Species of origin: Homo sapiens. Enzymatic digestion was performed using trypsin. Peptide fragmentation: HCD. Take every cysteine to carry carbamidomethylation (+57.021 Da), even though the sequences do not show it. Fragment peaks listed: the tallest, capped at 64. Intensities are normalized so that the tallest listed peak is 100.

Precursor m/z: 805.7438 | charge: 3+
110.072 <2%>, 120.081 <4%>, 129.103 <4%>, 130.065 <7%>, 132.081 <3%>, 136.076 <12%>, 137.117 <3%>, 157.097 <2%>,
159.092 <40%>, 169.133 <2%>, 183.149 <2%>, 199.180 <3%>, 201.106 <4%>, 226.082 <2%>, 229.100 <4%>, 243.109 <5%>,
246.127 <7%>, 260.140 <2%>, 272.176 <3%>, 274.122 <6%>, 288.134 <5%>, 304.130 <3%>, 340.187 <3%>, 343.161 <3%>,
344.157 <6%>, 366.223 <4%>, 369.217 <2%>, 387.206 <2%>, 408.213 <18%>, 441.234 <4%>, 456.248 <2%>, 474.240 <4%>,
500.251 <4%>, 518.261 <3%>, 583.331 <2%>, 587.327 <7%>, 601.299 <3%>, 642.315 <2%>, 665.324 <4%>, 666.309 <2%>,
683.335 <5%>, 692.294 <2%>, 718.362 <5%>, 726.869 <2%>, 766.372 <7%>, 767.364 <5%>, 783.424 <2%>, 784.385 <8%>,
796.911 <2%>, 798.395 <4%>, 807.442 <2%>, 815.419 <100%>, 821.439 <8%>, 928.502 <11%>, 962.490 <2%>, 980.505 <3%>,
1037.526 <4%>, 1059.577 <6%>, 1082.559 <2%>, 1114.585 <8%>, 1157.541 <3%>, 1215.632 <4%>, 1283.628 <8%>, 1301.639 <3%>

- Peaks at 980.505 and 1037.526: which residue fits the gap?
  The difference is 57.021, which corresponds to glycine (G), residue mass 57.021.

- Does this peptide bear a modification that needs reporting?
  No.

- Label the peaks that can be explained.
  y4: 474.24
y5: 587.33
y6: 718.36
y7: 815.42
y7^2: 408.21
y8: 928.50
y9: 1114.59
y10: 1215.63
b2: 243.11
b3: 344.16
b6: 683.34
b7: 784.39
b9: 980.51
b10: 1037.53
b12: 1301.64
y7-NH3: 798.40
b2-NH3: 226.08
b6-H2O: 665.32
b6-NH3: 666.31
b7-H2O: 766.37
b7-NH3: 767.36
b9-H2O: 962.49
b12-H2O: 1283.63
internal VG-CO: 129.10
internal VG: 157.10
internal PM-CO: 201.11
internal PM: 229.10
internal TW-CO: 260.14
internal TW: 288.13
internal PLE: 340.19
internal TPLE: 441.23
internal PVGYT: 518.26
imm(Y): 136.08
imm(W): 159.09

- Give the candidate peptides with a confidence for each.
  QNTPLETPVGYTWIPMLQNGR
Confidence in the match: 0.99

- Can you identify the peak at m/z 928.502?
  The annotation at m/z 928.502 is y8, which stands for the last 8 residues (IPMLQNGR), charge 1+.

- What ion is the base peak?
  m/z 815.419 is y7: the last 7 residues (PMLQNGR), charge 1+.